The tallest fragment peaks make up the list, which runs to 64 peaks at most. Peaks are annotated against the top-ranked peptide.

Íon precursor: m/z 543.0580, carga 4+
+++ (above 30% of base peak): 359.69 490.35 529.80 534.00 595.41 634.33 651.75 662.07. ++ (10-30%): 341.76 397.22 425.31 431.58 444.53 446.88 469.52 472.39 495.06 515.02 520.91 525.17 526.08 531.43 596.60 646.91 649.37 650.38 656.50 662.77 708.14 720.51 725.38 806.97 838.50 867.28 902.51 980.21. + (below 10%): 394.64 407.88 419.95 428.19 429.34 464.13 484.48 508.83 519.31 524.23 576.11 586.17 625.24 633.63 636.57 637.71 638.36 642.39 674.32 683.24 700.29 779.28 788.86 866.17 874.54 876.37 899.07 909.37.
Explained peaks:
* 425.31 = y3 +LHR
* 649.37 = y5 +SH
* 490.35 = y9^2+
* 359.69 = y10^3+ +P
* 595.41 = y11^2+ +L
* 651.75 = y12^2+ +L
* 725.38 = y13^2+ +F
* 806.97 = y14^2+ +Y
* 899.07 = y16^2+ +AI
* 867.28 = b8
* 874.54 = y8-18
Ranked matches:
1. AISTAIYFLLPSGSVSHLHR | 0.99
Mods: none
Chemical formula: C100H157N27O27
Bonds covered: 9 of 19
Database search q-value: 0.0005
Protein match: Os08g0455800 protein (Os08g0455800, A3BTS5)
Position in protein: 51-70
Organism: Oryza sativa
Neutral mass: 2168.203 Da
Order not fixed by the main ion series: A1-T4, A5-I6, S12-V15, S16-H17, L18-R20

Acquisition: The analysed material came from Oryza sativa. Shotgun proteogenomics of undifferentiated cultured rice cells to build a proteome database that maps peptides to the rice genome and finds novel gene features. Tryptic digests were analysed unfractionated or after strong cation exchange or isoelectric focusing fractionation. The sample: material: undifferentiated cultured cells; extract: tryptic digest; fraction: IEF fraction 5. Peptides were produced with trypsin as the protease. MS used: LTQ Orbitrap. Expect fragment mass errors of up to 0.5 m/z.